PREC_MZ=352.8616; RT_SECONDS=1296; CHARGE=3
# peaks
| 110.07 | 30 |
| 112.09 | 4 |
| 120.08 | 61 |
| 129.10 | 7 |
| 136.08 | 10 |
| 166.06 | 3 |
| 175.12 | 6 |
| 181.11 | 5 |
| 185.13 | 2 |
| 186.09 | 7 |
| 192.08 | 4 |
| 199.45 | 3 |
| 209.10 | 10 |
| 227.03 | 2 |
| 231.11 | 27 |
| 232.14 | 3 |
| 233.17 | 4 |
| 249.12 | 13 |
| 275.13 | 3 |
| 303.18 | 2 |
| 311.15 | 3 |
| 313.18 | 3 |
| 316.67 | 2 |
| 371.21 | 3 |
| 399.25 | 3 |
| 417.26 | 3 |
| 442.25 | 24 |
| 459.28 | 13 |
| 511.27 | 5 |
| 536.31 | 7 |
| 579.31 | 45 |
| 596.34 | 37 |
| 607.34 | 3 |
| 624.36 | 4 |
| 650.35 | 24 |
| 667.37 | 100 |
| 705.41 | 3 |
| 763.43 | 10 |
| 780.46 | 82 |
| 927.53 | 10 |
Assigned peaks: H immonium = 110.07; R-NH3 immonium = 112.09; F immonium = 120.08; y1 = 175.12; internal AH-CO = 181.11; internal LA = 185.13; internal AH = 209.10; y2 = 232.14; a2 = 249.12; y3-NH3 = 371.21; y4-NH3 = 442.25; y4 = 459.28; y5-NH3 = 579.31; y5 = 596.34; y6-NH3 = 650.35; y6 = 667.37; y7-NH3 = 763.43; y7 = 780.46; y8 = 927.53
Assignment: EFLAHARGR [high]
Mods: none
Explained intensity: 82%
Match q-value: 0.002
Protein: Vacuolar protein sorting-associated protein 51 homolog (VPS51, Q9UID3)
Location: 271-279

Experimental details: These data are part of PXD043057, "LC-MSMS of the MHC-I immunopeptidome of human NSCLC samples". The sample was prepared from Homo sapiens. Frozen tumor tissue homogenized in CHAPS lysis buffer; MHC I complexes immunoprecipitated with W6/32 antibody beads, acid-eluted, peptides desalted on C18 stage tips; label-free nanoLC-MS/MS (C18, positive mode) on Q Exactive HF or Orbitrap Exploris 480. Prep note: protease digestion skipped.